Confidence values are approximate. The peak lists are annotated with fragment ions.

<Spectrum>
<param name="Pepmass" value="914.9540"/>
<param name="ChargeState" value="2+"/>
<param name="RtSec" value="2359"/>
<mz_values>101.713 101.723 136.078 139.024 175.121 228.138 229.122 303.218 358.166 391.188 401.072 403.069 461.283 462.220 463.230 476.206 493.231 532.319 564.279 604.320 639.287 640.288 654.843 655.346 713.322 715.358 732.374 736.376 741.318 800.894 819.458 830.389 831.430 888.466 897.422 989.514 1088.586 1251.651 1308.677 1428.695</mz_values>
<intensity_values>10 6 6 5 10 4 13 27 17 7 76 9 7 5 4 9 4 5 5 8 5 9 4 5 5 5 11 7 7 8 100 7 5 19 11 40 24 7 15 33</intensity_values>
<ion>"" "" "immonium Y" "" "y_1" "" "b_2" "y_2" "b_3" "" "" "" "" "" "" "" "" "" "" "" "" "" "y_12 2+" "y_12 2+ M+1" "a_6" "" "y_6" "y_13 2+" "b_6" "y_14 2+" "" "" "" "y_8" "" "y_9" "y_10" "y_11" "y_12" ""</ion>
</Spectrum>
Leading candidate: LDEYGYVTGVQGEDKR - confident, 99%
Monoisotopic mass: 1827.8639 Da
Matched intensity: 40%
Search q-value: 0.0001

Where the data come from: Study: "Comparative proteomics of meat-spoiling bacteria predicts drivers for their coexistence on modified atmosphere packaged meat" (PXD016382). The sample: material: bacterial cells; medium: meat simulation medium; time: exponential growth phase. The proteins had been digested by trypsin. Fragmentation by HCD; spectra measured on Q Exactive HF-X.